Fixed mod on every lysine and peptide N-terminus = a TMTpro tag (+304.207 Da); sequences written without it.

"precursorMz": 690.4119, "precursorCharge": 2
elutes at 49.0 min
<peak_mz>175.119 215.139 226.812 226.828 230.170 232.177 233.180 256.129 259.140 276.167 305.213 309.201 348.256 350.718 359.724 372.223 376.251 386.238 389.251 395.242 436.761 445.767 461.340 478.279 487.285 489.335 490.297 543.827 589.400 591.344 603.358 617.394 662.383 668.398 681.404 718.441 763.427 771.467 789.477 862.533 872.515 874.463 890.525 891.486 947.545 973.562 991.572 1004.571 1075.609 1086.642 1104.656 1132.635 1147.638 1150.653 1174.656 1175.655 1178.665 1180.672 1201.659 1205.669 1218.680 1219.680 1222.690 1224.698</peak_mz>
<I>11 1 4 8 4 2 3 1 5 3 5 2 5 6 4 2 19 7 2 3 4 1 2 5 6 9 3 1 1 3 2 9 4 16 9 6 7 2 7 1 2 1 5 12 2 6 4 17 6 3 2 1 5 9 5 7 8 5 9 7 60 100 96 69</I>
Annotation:
| m/z | ion |
|---|---|
| 175.119 | y1 |
| 259.140 | y2-NH3 |
| 276.167 | y2 |
| 305.213 | whole tag |
| 348.256 | a1 |
| 372.223 | y3-NH3 |
| 376.251 | b1 |
| 389.251 | y3 |
| 461.340 | a2 |
| 489.335 | b2 |
| 490.297 | y4 |
| 589.400 | a3 |
| 591.344 | y5 |
| 617.394 | b3 |
| 662.383 | y6 |
| 681.404 | precursor-H2O++ |
| 718.441 | b4 |
| 763.427 | y7 |
| 771.467 | b5-H2O |
| 789.477 | b5 |
| 862.533 | a6 |
| 872.515 | b6-H2O |
| 874.463 | y8-NH3 |
| 890.525 | b6 |
| 891.486 | y8 |
| 973.562 | b7-H2O |
| 991.572 | b7 |
| 1004.571 | y9 |
| 1086.642 | b8-H2O |
| 1104.656 | b8 |
Rank 1: AIQTATTITR - 0.99
PTMs: only the fixed ones
Chemical formula: C53[13C]7H107N15[15N]2O19
Calculated monoisotopic mass: 1378.8105 Da
Share of listed intensity explained: 26%
Bonds covered: 9 of 9
Protein match: DNA-directed RNA polymerase subunit beta (rpoB, Q6MJ09)
Location: 651-660
Stretches of unproven order: none

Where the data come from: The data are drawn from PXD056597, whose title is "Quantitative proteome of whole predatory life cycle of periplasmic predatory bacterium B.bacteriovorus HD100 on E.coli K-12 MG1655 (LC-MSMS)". The sample comes from Bdellovibrio bacteriovorus HD100. Sample details: strain: HD100 and K-12 MG1655; material: cell pellet; genotype: wild type; medium: Ca/HEPES buffer. The enzyme used for digestion was trypsin. These spectra were measured on Orbitrap Fusion Lumos.